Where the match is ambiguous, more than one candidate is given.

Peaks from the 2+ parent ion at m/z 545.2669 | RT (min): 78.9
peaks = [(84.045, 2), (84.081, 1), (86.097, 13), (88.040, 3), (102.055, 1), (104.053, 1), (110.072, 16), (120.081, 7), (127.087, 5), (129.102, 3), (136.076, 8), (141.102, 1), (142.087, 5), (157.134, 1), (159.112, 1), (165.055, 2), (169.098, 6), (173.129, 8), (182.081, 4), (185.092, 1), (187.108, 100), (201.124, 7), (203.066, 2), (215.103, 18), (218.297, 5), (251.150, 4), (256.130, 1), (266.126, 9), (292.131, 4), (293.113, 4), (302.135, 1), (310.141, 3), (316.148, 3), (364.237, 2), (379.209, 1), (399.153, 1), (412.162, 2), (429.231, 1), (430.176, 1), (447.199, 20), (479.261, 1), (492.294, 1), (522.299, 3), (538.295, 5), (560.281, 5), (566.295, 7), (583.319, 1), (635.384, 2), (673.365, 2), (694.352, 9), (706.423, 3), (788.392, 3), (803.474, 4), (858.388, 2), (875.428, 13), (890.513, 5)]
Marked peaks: 182.08 y1+ | 310.14 y2+ | 447.20 y3+ | 560.28 y4+ | 673.37 y5+ | 788.39 y6+ | 875.43 y7+ | 215.10 b2+ | 302.14 b3+ | 292.13 y2-H2O+ | 293.11 y2-NH3+ | 430.18 y3-NH3+ | 399.15 b4-H2O+ | 88.04 a1+ | 187.11 a2+ | 203.07 internal SD | 251.15 internal LH | 266.13 internal HQ | 316.15 internal SDL | 364.24 internal LLH | 379.21 internal LHQ | 479.26 internal DLLH | 492.29 internal LLHQ | 84.05 imm(Q-NH3) | 86.10 imm(L/I) | 110.07 imm(H) | 136.08 imm(Y)
Top candidate: DVSDLLHQY, confident
PTMs: none | Elemental formula: C48H72N12O17 | Monoisotopic mass: 1088.5138 Da | Precursor mass error: +5.0 ppm | Matched intensity: 71% | Bonds covered: 7 of 8 | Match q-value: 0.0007 | Organism: Homo sapiens

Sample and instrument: Species: Homo sapiens. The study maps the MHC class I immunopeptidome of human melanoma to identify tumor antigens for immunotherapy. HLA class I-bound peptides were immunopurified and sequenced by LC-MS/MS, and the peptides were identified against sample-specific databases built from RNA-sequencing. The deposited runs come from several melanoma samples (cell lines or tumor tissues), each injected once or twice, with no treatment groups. Tissue or cell lysis in CHAPS buffer, MHC I immunoprecipitation with W6/32 antibody beads, acid elution, C18 stage-tip peptide isolation; nanoLC-MS/MS on Orbitrap (Q Exactive HF / HF-X), positive mode, data-dependent acquisition. The analysis was done without digesting the sample with a protease.